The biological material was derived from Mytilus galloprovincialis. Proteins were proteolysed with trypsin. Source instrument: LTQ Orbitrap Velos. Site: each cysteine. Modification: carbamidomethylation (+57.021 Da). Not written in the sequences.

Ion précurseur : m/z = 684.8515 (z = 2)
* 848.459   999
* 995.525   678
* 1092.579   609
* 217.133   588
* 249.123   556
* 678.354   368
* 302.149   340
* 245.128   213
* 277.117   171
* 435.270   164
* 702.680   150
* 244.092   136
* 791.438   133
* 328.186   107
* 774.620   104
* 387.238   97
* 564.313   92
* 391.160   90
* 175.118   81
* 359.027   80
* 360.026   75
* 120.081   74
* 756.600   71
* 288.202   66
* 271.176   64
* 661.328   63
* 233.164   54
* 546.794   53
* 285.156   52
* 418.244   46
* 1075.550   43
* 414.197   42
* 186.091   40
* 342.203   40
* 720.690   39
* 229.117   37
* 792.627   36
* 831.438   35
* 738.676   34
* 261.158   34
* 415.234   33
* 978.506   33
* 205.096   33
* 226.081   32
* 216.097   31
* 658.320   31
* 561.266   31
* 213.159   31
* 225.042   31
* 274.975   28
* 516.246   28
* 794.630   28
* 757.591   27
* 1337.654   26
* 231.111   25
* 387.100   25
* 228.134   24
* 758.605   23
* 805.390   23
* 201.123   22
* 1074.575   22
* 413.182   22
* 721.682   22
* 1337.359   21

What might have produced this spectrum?
FEPFGINEFLR (prob. 0.99)

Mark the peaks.
y1 = 175.118 | y2 = 288.202 | y3 = 435.270 | y4 = 564.313 | y5 = 678.354 | y6 = 791.438 | y7 = 848.459 | y8 = 995.525 | y9 = 1092.579 | y9++ = 546.794 | b2 = 277.117 | b7 = 805.390 | y2-NH3 = 271.176 | y3-NH3 = 418.244 | y5-NH3 = 661.328 | y7-NH3 = 831.438 | y8-NH3 = 978.506 | y9-H2O = 1074.575 | y9-NH3 = 1075.550 | a2 = 249.123 | int. FG = 205.096 | int. NE-CO = 216.097 | int. PF-CO = 217.133 | int. NE-H2O = 226.081 | int. IN = 228.134 | int. FL-CO = 233.164 | int. NE = 244.092 | int. PF = 245.128 | int. FL = 261.158 | int. GIN = 285.156 | int. PFG = 302.149 | int. NEF = 391.160 | int. GINE = 414.197 | int. PFGI = 415.234 | int. PFGINE = 658.320 | immonium F = 120.081